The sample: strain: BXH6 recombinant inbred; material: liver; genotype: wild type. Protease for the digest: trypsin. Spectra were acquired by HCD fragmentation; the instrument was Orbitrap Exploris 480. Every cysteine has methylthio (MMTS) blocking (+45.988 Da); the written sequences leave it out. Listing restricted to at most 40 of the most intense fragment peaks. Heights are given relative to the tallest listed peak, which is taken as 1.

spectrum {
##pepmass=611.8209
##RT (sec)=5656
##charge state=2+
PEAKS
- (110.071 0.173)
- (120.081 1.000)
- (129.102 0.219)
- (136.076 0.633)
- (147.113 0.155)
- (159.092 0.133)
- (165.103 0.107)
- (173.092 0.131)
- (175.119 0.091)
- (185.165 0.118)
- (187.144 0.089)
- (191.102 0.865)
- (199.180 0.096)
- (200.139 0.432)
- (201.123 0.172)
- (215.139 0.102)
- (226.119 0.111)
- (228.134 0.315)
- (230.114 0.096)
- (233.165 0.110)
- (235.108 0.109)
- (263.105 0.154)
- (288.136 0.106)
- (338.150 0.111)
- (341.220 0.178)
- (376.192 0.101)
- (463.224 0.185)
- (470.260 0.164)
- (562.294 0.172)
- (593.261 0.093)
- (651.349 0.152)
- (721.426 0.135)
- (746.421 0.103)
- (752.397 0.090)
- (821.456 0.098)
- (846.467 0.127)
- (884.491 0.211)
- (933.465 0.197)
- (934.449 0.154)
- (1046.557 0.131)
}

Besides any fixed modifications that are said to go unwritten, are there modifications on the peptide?
No, nothing to report.

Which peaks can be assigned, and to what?
191.102 y2 +TA | 228.134 b2 +NL | 341.220 b3 +I | 470.260 b4 +E | 933.465 b8 | 173.092 y2-H2O | 752.397 b7-H2O | 200.139 a2 | 136.076 imm Y

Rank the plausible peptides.
NLIEVSNYVTA, secure

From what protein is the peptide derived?
Glyoxalase domain containing 5 (Glod5, D3Z9B0), residues 139 to 149.

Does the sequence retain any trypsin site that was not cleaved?
It has none.